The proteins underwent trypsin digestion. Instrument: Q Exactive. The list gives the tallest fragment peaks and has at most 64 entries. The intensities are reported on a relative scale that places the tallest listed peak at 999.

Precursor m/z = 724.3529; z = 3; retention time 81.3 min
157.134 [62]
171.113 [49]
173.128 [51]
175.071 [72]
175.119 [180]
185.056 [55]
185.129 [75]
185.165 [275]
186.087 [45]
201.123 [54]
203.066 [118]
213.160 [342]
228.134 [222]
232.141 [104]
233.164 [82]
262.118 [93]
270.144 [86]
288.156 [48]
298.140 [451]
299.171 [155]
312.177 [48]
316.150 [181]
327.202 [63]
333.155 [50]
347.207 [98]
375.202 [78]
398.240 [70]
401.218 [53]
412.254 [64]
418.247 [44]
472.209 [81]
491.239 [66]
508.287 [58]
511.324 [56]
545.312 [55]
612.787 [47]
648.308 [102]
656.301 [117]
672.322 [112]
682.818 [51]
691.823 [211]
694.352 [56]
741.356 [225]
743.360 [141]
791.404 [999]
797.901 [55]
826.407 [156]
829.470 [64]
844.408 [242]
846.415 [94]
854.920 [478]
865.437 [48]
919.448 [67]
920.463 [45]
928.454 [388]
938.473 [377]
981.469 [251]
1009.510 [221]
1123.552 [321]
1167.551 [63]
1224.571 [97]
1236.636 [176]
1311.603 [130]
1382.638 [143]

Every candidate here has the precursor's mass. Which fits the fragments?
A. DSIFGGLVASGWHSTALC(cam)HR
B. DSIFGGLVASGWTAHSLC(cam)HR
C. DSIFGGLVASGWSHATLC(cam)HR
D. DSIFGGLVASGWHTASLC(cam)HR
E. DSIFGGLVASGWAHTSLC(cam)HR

(D)
The b and y ions that match come to 20 for A, 20 for B, 20 for C, 22 for D and 20 for E.

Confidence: near certain, 99%
Peak labels:
mz,ion
175.12,y1
312.18,y2
472.21,y3
672.32,y5
743.36,y6
844.41,y7
981.47,y8
491.24,y8 2+
1167.55,y9
1224.57,y10
612.79,y10 2+
1311.60,y11
656.30,y11 2+
1382.64,y12
691.82,y12 2+
741.36,y13 2+
797.90,y14 2+
826.41,y15 2+
854.92,y16 2+
928.45,y17 2+
203.07,b2
316.15,b3
682.82,y12-H2O 2+
846.42,y16-NH3 2+
919.45,y17-H2O 2+
185.06,b2-H2O
298.14,b3-H2O
175.07,a2
288.16,a3
171.11,int. GL
173.13,int. SI-CO
185.17,int. LV-CO
201.12,int. SI
213.16,int. LV
228.13,int. GGL
262.12,int. FGG
327.20,int. GGLV
375.20,int. IFGG